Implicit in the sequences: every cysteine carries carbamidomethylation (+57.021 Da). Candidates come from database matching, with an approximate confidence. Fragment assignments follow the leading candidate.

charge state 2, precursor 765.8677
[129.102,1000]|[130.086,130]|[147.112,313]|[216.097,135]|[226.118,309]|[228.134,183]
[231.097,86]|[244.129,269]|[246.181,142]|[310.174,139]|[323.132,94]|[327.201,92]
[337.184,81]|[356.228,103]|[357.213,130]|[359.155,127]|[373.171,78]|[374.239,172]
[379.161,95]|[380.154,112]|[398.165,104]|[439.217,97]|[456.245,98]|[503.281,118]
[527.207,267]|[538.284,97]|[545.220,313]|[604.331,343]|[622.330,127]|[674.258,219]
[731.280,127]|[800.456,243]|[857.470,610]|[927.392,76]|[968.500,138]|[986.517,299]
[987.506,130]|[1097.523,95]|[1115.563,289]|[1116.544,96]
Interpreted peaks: 147.112 -> y(1) +K; 246.181 -> y(2) +V; 374.239 -> y(3) +Q; 503.281 -> y(4) +E; 604.331 -> y(5) +T; 800.456 -> y(7) +PV; 857.470 -> y(8) +G; 986.517 -> y(9) +E; 1115.563 -> y(10) +E; 622.330 -> y(11)^2 +K; 545.220 -> b(5); 674.258 -> b(6) +E; 731.280 -> b(7) +G; 927.392 -> b(9) +PV; 129.102 -> y(1)-18; 130.086 -> y(1)-17; 356.228 -> y(3)-18; 357.213 -> y(3)-17; 968.500 -> y(9)-18; 398.165 -> b(4)-18; 527.207 -> b(5)-18; 228.134 -> int(QV); 231.097 -> int(TE); 244.129 -> int(DK); 359.155 -> int(DDK); 373.171 -> int(DKE)
Candidate: GDDKEEGPVTEQVK (very strong, 99%)
Modified residues: none; Intensity explained: 78%; Backbone bonds with an ion: 10 of 13; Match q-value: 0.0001; Observed mass: 1529.721 Da

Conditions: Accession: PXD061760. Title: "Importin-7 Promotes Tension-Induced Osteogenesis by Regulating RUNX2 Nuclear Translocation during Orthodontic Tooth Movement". Sample from Rattus norvegicus. Conditions of this sample: material: bone marrow mesenchymal stem cells (lysate); pull-down: anti-IPO7 antibody; extract: immunoprecipitate. Enzymatic digestion was performed using trypsin. Note that the instrument was Q Exactive. Note that fragments of known charge are reported as if singly charged.